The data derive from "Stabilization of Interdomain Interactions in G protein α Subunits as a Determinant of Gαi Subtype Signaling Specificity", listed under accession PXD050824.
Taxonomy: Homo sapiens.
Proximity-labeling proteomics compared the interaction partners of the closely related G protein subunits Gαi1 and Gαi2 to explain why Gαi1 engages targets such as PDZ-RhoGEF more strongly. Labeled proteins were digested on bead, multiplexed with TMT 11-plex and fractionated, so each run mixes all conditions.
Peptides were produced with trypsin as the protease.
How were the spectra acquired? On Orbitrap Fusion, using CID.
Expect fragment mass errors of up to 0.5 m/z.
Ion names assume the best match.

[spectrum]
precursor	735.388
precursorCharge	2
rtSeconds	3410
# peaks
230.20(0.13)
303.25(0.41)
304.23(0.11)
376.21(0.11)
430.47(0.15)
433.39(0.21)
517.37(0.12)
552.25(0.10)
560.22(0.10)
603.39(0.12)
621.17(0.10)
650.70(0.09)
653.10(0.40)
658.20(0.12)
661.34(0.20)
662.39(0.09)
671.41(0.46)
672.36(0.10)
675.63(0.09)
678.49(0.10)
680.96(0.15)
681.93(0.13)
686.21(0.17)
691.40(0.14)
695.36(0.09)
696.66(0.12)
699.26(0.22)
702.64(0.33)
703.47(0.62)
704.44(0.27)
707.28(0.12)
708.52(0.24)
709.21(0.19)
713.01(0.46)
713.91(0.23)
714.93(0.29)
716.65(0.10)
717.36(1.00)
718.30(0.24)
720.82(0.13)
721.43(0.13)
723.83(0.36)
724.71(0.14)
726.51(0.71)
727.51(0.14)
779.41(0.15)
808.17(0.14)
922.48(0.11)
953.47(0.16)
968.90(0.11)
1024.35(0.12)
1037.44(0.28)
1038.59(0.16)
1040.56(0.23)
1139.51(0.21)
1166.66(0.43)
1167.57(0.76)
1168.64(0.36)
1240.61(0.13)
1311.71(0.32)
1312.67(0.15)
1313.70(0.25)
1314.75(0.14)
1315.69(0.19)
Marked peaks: 303.25 a1+, 376.21 y1+, 430.47 b2+, 433.39 y2+, 517.37 b3+, 691.40 b5+, 726.51 precursor-H2O++, 779.41 y5+, 953.47 y7+, 1037.44 b8+, 1038.59 b8+ M+1, 1040.56 y8+, 1139.51 y9+
Candidates, best first:
- (tmt)-TVSSSGC(cam)EGK(tmt) (99%)
Modifications: a TMT 6/10/11-plex tag on the N-terminus, carbamidomethylation on C7 and a TMT 6/10/11-plex tag on K10
Molecular formula: C54[13C]8H106N14[15N]2O22S
Monoisotopic mass: 1468.7597 Da
Intensity explained: 21%
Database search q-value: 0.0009
Order not fixed by the main ion series: G6-E8